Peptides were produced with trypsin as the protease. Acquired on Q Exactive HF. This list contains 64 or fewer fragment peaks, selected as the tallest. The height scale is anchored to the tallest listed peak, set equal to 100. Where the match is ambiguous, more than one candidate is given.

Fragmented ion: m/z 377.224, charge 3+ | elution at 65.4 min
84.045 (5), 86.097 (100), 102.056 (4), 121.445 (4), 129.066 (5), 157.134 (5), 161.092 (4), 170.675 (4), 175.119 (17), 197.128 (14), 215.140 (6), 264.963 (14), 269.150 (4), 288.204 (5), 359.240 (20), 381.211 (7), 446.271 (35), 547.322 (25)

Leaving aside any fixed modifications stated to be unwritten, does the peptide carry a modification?
No, nothing to report.

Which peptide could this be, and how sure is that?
{"ELVGAITSAIR": "confident"}

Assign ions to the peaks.
imm E-H2O 84.045, imm L/I 86.097, a1 102.056, int(GA) 129.066, y1 175.119, a2 215.140, y2 288.204, y3 359.240, b4-H2O 381.211, y4 446.271, y5 547.322

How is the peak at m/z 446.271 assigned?
m/z 446.271 is identified as y4, representing the last 4 residues (SAIR), charge 1+.

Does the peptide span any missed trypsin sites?
There are none.

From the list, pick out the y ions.
y1, y2, y3, y4 and y5.